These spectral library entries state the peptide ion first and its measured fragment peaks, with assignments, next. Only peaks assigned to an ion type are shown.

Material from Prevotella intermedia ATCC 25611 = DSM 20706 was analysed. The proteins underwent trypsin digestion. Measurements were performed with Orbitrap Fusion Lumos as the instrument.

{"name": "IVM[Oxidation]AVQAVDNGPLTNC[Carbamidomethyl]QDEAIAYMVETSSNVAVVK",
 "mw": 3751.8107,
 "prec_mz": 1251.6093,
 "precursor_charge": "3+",
 "mass": [129.102,130.086,147.113,219.080,246.182,318.149,360.195,416.287,431.232,530.301,716.437,729.398,803.463,828.464,904.512,1033.553,1132.621,1263.660,1426.724,1497.767],
 "intensity": [268,314,587,210,999,444,570,508,639,817,286,895,761,837,576,933,731,623,828,921],
 "assignment": ["y1-H2O+","y1-NH3+","y1+","internal M[Oxidation]A","y2+","internal VM[Oxidation]A","b3+","y4+","b4+","b5+","y7+","b7+","y8+","b8+","y9+","y10+","y11+","y12+","y13+","y14+"]}
Reliability: 99%

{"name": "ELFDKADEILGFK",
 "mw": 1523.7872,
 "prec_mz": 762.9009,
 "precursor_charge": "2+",
 "mass": [120.081,129.102,130.086,147.113,199.180,215.139,225.124,227.176,235.108,243.134,244.129,263.103,294.182,351.203,464.287,510.791,568.304,577.372,641.839,686.355,698.382,706.414,753.896,819.388,821.443,892.479,948.432,1020.575,1061.520,1135.598,1282.667],
 "intensity": [788,686,230,689,289,987,150,129,123,696,122,146,240,580,435,224,246,171,642,115,195,194,666,151,509,999,108,548,162,516,428],
 "assignment": ["immonium F","y1-H2O+","y1-NH3+","y1+","internal IL-CO","a2+","b2-H2O+","internal IL","internal FD-CO","b2+","internal DK","internal FD","y2+","y3+","y4+","y9++","y10++","y5+","y11++","b6-H2O+","y12++","y6+","p-H2O++","b7+","y7+","y8+","b8+","y9+","b9+","y10+","y11+"]}
Reliability: 99%

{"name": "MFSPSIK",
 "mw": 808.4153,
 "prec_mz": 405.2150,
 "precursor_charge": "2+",
 "mass": [84.081,86.096,104.053,120.081,129.102,130.086,147.113,157.097,167.081,173.128,185.092,201.124,207.113,222.645,235.108,242.186,251.121,254.114,260.197,272.124,279.116,280.165,298.176,329.218,347.229,366.149,385.207,426.271,444.282,513.303,531.314,660.372,678.382],
 "intensity": [39,92,999,220,115,85,162,72,61,32,163,17,28,28,30,17,681,151,184,110,75,109,71,38,122,19,31,49,435,102,480,91,288],
 "assignment": ["immonium K-NH3","immonium L/I","immonium M","immonium F","y1-H2O+","y1-NH3+","y1+","internal SP-CO","internal SP-H2O","internal SI-CO","internal SP","internal SI","internal FS-CO","y4++","internal FS","y2-H2O+","a2+","internal SPS-H2O","y2+","internal SPS","b2+","internal PSI-H2O","internal PSI","y3-H2O+","y3+","b3+","internal SPSI","y4-H2O+","y4+","y5-H2O+","y5+","y6-H2O+","y6+"]}
Reliability: 99%